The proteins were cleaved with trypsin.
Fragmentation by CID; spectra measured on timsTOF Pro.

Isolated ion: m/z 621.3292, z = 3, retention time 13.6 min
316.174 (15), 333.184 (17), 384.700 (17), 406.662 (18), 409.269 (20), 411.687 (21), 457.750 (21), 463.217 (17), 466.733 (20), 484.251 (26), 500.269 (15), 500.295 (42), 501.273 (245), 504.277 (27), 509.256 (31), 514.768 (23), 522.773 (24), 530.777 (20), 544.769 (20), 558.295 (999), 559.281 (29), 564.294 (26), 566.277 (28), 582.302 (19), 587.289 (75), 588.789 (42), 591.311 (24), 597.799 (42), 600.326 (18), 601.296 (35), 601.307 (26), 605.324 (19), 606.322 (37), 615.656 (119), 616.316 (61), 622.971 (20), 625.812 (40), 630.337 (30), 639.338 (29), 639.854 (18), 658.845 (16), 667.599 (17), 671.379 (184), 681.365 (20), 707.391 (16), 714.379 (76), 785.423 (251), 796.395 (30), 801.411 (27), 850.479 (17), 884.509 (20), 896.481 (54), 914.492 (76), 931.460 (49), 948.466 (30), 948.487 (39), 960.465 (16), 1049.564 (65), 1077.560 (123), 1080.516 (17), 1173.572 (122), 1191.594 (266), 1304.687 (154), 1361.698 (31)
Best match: M[Oxidation]PDKIISLYNIGPAASR
Posterior probability: 75%
Other contenders: MP[Oxidation]DKIISLYNIGPAASR (25%)
The site of the modification is ambiguous.
Assignments (best match): 333.184 (y3+), 501.273 (y5+), 558.295 (y6+), 671.379 (y7+), 785.423 (y8+), 948.487 (y9+), 601.307 (b5+), 714.379 (b6+), 801.411 (b7+), 914.492 (b8+), 457.750 (b8++), 1077.560 (b9+), 1191.594 (b10+), 1304.687 (b11+), 1361.698 (b12+), 681.365 (b12++), 484.251 (y5-NH3+), 384.700 (y8-NH3++), 931.460 (y9-NH3+), 522.773 (y10-NH3++), 896.481 (b8-H2O+), 530.777 (b9-NH3++), 1173.572 (b10-H2O+), 587.289 (b10-H2O++), 1049.564 (a9+), 615.656 (prec-NH3+++), 504.277 (int. LYNI)